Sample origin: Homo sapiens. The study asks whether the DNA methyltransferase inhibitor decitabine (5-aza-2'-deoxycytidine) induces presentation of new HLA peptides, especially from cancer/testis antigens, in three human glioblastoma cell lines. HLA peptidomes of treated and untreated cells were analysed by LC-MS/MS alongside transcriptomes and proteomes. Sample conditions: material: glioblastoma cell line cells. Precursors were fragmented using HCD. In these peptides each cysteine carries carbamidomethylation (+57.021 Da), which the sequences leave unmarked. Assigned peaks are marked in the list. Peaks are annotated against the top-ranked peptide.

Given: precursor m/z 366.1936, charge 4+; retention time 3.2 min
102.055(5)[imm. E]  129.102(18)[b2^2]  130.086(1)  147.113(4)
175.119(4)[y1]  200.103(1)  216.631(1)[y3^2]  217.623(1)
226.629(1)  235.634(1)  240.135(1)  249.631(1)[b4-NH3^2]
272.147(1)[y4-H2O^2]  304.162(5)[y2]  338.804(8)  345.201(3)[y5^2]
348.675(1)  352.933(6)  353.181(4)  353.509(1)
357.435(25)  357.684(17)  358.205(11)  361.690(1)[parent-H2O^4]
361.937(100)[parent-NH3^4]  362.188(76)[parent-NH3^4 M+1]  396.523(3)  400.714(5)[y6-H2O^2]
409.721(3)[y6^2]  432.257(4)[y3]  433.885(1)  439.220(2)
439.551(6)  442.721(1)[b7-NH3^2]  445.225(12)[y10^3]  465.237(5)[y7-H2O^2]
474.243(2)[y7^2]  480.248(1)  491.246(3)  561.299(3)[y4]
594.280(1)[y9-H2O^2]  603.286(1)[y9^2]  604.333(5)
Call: KKEEEEKEKER (confidence 99%)
Formula: C60H104N18O24
Calculated monoisotopic mass: 1460.7471 Da
Error: -1.2 ppm
Explained intensity: 71%
Species: Homo sapiens
Observed mass: 1460.745 Da